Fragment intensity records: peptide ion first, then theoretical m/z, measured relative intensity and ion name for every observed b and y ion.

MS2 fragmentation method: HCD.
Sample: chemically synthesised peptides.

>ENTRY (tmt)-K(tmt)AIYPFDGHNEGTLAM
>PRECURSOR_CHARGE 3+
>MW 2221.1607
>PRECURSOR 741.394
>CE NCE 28
[150.0583,38%] "y1"
[221.0954,31%] "y2"
[294.2177,6%] "b1^2"
[329.7362,12%] "b2^2"
[386.2783,69%] "b3^2"
[467.8099,75%] "b4^2"
[647.3840,100%] "b7^2"
[675.8947,50%] "b8^2"
[744.4242,75%] "b9^2"
[801.4457,25%] "b10^2"
[865.9670,31%] "b11^2"
[894.4777,19%] "b12^2"
[934.6126,12%] "b4"
[945.0015,19%] "b13^2"
[1001.5436,12%] "b14^2"
[1037.0621,12%] "b15^2"
[1288.5626,6%] "y12"
$$$$

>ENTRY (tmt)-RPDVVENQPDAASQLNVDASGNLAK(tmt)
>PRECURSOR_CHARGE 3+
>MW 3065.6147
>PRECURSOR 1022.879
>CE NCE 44
[299.6791,70%] "b3^2"
[349.2133,12%] "b4^2"
[376.2757,87%] "y1"
[386.2713,51%] "b1"
[398.7476,12%] "b5^2"
[447.3128,60%] "y2"
[463.2689,27%] "b6^2"
[483.3241,6%] "b2"
[520.2903,27%] "b7^2"
[560.3969,18%] "y3"
[584.3196,29%] "b8^2"
[598.3510,100%] "b3"
[632.8460,4%] "b9^2"
[674.4398,5%] "y4"
[690.3595,55%] "b10^2"
[697.4194,21%] "b4"
[725.8781,16%] "b11^2"
[731.4613,17%] "y5"
[796.4879,11%] "b5"
[818.4933,13%] "y6"
[889.5305,16%] "y7"
[925.5305,32%] "b6"
[1004.5574,13%] "y8"
[1039.5734,45%] "b7"
[1167.6320,25%] "b8"
[1379.7117,25%] "b10"
$$$$

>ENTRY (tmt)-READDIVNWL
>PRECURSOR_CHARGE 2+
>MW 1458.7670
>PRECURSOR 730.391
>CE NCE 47
[132.1019,2%] "y1"
[318.1812,2%] "y2"
[386.2713,6%] "b1"
[408.7061,100%] "b5^2"
[465.2481,5%] "b6^2"
[514.7823,2%] "b7^2"
[515.3139,2%] "b2"
[571.8038,1%] "b8^2"
[586.3510,2%] "b3"
[701.3780,14%] "b4"
[816.4049,40%] "b5"
[929.4890,4%] "b6"
[1142.6003,2%] "b8"
$$$$

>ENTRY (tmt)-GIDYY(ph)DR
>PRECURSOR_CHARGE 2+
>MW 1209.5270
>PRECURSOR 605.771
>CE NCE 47
[175.1190,97%] "y1"
[287.1917,35%] "b1"
[290.1459,9%] "y2"
[400.2757,16%] "b2"
[515.3027,100%] "b3"
[533.1755,5%] "y3"
[678.3660,16%] "b4"
[696.2389,33%] "y4"
[811.2658,4%] "y5"
[921.3957,1%] "b5"
[924.3499,1%] "y6"
$$$$

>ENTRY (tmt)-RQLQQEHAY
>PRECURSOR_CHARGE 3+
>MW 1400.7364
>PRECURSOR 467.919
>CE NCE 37
[182.0812,26%] "y1"
[193.6393,1%] "b1^2"
[253.1183,8%] "y2"
[257.6686,2%] "b2^2"
[314.2106,3%] "b3^2"
[378.2399,12%] "b4^2"
[386.2713,3%] "b1"
[390.1772,2%] "y3"
[442.2692,38%] "b5^2"
[506.7905,100%] "b6^2"
[575.3199,12%] "b7^2"
[627.4139,3%] "b3"
[755.4725,6%] "b4"
[883.5311,5%] "b5"
[1012.5737,11%] "b6"
$$$$

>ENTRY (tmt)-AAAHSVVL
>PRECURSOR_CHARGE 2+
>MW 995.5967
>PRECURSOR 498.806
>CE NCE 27
[231.1703,8%] "y2"
[290.6739,17%] "b4^2"
[334.1899,84%] "b5^2"
[383.7241,100%] "b6^2"
[433.2583,75%] "b7^2"
[443.2816,4%] "b3"
[580.3405,5%] "b4"
[667.3725,3%] "b5"
[766.4409,3%] "b6"
$$$$

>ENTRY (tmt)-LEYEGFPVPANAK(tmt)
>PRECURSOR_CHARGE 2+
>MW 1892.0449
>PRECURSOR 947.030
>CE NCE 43
[343.2543,60%] "b1"
[376.2757,42%] "y1"
[447.3128,31%] "y2"
[472.2969,100%] "b2"
[561.3558,26%] "y3"
[632.3929,9%] "y4"
[635.3602,30%] "b3"
[729.4457,90%] "y5"
[764.4028,40%] "b4"
[821.4243,60%] "b5"
[828.5141,3%] "y6"
[925.5668,14%] "y7"
[968.4927,35%] "b6"
[1065.5454,6%] "b7"
[1072.6353,1%] "y8"
[1129.6567,2%] "y9"
[1164.6139,6%] "b8"
$$$$

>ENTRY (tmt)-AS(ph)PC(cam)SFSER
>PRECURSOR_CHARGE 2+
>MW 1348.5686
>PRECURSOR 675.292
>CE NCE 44
[175.1190,100%] "y1"
[301.2073,44%] "b1"
[304.1616,9%] "y2"
[391.1936,10%] "y3"
[468.2057,7%] "b2"
[538.2620,9%] "y4"
[625.2940,14%] "y5"
[725.2891,2%] "b4"
[785.3246,6%] "y6"
[882.3774,32%] "y7"
$$$$

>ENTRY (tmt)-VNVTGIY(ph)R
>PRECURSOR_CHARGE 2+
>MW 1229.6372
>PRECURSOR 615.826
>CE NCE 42
[175.1190,88%] "y1"
[329.2386,57%] "b1"
[418.1486,16%] "y2"
[443.2816,79%] "b2"
[531.2327,4%] "y3"
[542.3500,40%] "b3"
[588.2542,42%] "y4"
[643.3976,27%] "b4"
[689.3018,38%] "y5"
[700.4191,100%] "b5"
[788.3702,18%] "y6"
[813.5032,26%] "b6"
[902.4131,35%] "y7"
$$$$